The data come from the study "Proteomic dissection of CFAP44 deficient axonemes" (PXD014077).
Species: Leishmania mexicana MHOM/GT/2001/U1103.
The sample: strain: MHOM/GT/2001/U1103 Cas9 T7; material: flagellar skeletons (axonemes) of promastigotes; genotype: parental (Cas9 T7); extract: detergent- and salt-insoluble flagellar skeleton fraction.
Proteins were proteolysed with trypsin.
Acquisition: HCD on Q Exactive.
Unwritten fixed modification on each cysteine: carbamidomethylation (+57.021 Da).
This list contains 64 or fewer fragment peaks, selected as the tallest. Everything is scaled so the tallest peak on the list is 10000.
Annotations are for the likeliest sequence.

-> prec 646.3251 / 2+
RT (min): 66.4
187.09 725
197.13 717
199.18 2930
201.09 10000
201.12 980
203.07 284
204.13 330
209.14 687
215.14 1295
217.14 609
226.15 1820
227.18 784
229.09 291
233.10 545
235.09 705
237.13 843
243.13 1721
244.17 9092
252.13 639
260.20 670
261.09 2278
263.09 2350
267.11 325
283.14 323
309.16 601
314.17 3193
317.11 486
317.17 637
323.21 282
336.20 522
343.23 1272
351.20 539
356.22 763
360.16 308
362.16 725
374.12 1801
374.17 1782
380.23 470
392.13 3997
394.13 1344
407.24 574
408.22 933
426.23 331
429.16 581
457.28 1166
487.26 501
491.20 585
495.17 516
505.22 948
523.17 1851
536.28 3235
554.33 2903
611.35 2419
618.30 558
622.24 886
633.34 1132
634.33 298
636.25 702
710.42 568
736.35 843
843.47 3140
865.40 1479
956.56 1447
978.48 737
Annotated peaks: 244.17 [y2], 343.23 [y3], 736.35 [y6], 865.40 [y7], 978.48 [y8], 201.09 [b2], 314.17 [b3], 226.15 [y2-H2O], 356.22 [internal ELI], 362.16 [internal MMV], 374.12 [internal EMM-H2O], 374.17 [internal IEM], 392.13 [internal EMM], 394.13 [internal MMM], 487.26 [internal LIEM], 505.22 [internal IEMM], 523.17 [internal EMMM]
Possible peptides:
1. AELIEMMMVPK, probability 99%
Modifications: none | Mass error: -2.3 ppm | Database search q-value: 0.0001 | Source protein: DNA-directed RNA polymerase subunit (LMXM_30_2610, E9B260) | Location: 481-491 | Measured neutral mass: 1290.636 Da